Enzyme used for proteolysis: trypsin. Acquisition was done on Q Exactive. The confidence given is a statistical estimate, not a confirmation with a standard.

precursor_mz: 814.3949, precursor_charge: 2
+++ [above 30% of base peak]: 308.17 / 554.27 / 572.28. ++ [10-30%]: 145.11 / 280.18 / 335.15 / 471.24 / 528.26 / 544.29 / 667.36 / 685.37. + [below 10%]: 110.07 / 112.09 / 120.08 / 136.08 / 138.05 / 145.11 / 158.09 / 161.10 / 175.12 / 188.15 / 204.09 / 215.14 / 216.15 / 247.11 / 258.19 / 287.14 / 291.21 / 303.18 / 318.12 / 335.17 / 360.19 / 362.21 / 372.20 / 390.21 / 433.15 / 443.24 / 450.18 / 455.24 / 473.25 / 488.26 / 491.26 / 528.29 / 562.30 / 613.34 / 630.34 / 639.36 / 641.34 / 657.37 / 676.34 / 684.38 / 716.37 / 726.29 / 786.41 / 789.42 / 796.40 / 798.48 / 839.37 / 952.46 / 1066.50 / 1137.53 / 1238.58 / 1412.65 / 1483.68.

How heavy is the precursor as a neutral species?
(m/z − 1.00728) × 2 = 1626.775 Da.

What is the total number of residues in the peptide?
The peptide has 13 residues.

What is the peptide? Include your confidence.
(itraq4)-ASSTANLIFEDC(cam)R, almost certain, 99%

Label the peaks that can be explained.
- imm(R-NH3), 112.09
- imm(F), 120.08
- intact tag, 145.11
- y1-NH3+, 158.09
- y1+, 175.12
- a1+, 188.15
- b1+, 216.15
- int(TAN), 287.14
- b2+, 303.18
- y2-NH3+, 318.12
- y2+, 335.15
- a3+, 362.21
- b3-H2O+, 372.20
- b3+, 390.21
- y3-NH3+, 433.15
- y3+, 450.18
- b4-H2O+, 473.25
- b4+, 491.26
- b5-H2O+, 544.29
- b5+, 562.30
- b6+, 676.34
- y5+, 726.29
- b7+, 789.42
- y6+, 839.37
- y7+, 952.46
- y8+, 1066.50
- y9+, 1137.53
- y10+, 1238.58
- y12+, 1412.65